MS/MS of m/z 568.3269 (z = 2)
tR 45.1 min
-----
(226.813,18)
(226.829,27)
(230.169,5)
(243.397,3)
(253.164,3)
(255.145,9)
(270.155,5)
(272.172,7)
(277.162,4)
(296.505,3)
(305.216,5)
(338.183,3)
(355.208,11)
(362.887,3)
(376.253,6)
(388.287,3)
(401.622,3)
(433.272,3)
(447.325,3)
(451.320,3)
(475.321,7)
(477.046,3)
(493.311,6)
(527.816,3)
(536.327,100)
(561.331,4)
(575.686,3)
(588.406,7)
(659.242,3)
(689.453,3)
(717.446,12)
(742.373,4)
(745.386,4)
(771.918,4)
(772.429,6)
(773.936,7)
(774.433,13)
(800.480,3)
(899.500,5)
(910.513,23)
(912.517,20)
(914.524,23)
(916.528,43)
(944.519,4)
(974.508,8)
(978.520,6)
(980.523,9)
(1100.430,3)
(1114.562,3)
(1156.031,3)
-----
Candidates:
1) (tmtpro)-AVLEM(ox)PR (fairly high, 90%)
PTMs: a TMTpro tag on the N-terminus and oxidation on M5
Formula: C43[13C]7H87N11[15N]2O14S
Monoisotopic mass: 1134.6392 Da
Error: +0.1 ppm
Explained intensity: 37%
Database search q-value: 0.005
Neutral mass: 1134.639 Da
Marked peaks: 272.172 is y2, 376.253 is b1, 475.321 is b2, 588.406 is b3, 717.446 is b4, 255.145 is y2-NH3, 355.208 is y3-CH4SO, 800.480 is b5-CH4SO, 447.325 is a2, 689.453 is a4, 536.327 is p-CH4SO++, 305.216 is intact tag

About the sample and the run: Digestion enzyme: trypsin. Mass spectrometer used: Orbitrap Fusion Lumos.